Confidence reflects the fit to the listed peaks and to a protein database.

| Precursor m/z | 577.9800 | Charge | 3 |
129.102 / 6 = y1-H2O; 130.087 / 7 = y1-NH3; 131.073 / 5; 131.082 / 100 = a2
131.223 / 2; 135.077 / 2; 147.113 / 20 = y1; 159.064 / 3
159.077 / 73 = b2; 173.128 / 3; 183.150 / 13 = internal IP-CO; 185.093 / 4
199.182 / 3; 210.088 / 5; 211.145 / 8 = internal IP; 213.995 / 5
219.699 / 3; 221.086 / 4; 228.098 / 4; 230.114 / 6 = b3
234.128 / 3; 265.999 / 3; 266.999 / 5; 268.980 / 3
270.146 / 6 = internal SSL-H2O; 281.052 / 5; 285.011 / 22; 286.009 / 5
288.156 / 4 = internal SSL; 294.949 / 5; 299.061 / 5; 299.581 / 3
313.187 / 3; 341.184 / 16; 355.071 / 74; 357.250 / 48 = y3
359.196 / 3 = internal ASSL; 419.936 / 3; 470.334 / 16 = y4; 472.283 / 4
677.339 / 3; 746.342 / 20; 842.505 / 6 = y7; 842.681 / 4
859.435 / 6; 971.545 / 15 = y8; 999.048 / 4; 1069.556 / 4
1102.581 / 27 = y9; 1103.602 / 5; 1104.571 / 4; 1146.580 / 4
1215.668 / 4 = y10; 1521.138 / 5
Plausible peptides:
1) SAASSLIMEDKEIPIK, probability 99%
Formula: C75H130N18O26S; Calculated mass: 1730.9124 Da; Share of listed intensity explained: 58%; Bonds covered: 9 of 15; Source protein: E3 ubiquitin-protein ligase SH3RF2 (SH3RF2, Q8TEC5); Position in protein: 595-610; Precursor neutral mass: 1730.918 Da; Order not shown by the fragments: S1-A2, S4-L6, D10-E12, P14-I15

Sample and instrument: Species: Homo sapiens. These are HCD spectra.